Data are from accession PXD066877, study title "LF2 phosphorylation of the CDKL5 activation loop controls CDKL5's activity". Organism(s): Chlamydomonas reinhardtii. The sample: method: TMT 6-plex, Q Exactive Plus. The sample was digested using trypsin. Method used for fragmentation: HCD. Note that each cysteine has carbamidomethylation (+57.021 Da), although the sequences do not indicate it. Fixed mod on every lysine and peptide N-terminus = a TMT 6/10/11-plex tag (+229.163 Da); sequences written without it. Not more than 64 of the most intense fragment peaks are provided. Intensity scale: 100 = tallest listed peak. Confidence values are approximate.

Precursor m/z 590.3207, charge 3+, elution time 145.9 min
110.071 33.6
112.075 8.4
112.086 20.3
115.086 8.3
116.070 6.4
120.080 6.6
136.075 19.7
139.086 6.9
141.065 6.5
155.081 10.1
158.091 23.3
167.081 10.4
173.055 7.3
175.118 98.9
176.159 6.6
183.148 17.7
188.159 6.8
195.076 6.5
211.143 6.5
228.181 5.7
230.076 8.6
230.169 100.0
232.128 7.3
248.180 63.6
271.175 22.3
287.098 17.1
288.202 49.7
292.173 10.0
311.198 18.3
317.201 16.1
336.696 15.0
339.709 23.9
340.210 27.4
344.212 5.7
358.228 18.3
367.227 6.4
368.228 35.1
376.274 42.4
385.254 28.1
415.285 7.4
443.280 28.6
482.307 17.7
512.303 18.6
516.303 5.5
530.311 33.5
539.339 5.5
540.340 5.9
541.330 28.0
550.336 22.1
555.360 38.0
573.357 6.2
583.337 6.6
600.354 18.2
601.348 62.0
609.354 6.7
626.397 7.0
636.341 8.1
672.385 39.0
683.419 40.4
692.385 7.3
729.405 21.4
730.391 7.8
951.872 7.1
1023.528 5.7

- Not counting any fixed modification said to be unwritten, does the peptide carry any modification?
  The answer is no.

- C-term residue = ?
  Arginine, R.

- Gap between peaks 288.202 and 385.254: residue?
  Observed difference: 97.052. Matching residue: proline (P). Residue mass: 97.053.

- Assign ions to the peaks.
  175.12 (y1 +R); 288.20 (y2 +L); 385.25 (y3 +P); 555.36 (y5 +GL); 626.40 (y6 +A); 683.42 (y7 +G); 344.21 (b2 +GG); 443.28 (b3 +V); 530.31 (b4 +S); 601.35 (b5 +A); 672.39 (b6 +A); 729.41 (b7 +G); 158.09 (y1-NH3); 271.18 (y2-NH3); 368.23 (y3-NH3); 512.30 (b4-H2O); 583.34 (b5-H2O); 415.29 (a3); 573.36 (a5); 173.06 (internal GD); 183.15 (internal LP-CO); 211.14 (internal LP); 230.08 (internal GGD); 287.10 (internal GGGD); 112.09 (imm. R-NH3); 230.17 (intact tag)

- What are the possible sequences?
  GGVSAAGGGDGAGAGLPLR [almost certain]

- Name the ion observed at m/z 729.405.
  The peak at m/z 729.405 belongs to b7, i.e. the first 7 residues (GGVSAAG), charge 1+.

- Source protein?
  Uncharacterized protein (CHLRE_12g485000v5, A8JHR6), residues 377 to 395 (shared; other genes: 1).